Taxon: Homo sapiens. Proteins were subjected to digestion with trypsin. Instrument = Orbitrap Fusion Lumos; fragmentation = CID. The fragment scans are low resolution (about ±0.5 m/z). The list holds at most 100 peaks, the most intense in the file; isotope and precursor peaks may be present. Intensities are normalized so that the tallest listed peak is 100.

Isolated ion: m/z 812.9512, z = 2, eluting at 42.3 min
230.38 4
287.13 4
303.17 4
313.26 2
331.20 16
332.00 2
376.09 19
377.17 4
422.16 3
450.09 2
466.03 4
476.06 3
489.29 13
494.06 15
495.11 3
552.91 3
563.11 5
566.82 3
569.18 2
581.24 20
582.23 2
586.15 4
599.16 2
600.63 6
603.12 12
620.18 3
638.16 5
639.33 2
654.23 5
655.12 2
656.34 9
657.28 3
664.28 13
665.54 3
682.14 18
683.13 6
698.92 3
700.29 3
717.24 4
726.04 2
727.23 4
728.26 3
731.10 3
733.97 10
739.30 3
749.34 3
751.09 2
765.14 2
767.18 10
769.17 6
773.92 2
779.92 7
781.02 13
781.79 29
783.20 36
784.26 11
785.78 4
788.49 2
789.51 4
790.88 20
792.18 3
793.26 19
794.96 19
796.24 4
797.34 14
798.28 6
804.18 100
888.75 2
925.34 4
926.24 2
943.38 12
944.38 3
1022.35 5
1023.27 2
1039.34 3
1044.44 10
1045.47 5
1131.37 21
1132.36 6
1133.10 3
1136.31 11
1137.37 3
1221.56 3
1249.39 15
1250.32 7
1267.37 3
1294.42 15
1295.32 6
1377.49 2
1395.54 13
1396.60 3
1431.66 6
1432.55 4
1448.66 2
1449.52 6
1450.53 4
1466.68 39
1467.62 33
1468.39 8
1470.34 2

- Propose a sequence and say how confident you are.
  [TMT6plex]-TYSTEPNNLK[TMT6plex]
Certainty: 99%
Other contenders: none

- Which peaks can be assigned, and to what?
  376.09: y1
489.29: y2
603.12: y3
717.24: y4
943.38: y6
1044.44: y7
1131.37: y8
1294.42: y9
331.20: b1
494.06: b2
581.24: b3
682.14: b4
1022.35: b7
1136.31: b8
1249.39: b9
586.15: y3-NH3
700.29: y4-NH3
796.24: y5-H2O
797.34: y5-NH3
925.34: y6-H2O
476.06: b2-H2O
563.11: b3-H2O
664.28: b4-H2O
793.26: b5-H2O
466.03: a2
654.23: a4
783.20: a5
377.17: y1 M+1
495.11: b2 M+1
582.23: b3 M+1
683.13: b4 M+1
798.28: y5-NH3 M+1
944.38: y6 M+1
1023.27: b7 M+1
1045.47: y7 M+1
1132.36: y8 M+1
1137.37: b8 M+1
1250.32: b9 M+1
1295.32: y9 M+1

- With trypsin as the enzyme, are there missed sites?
  None.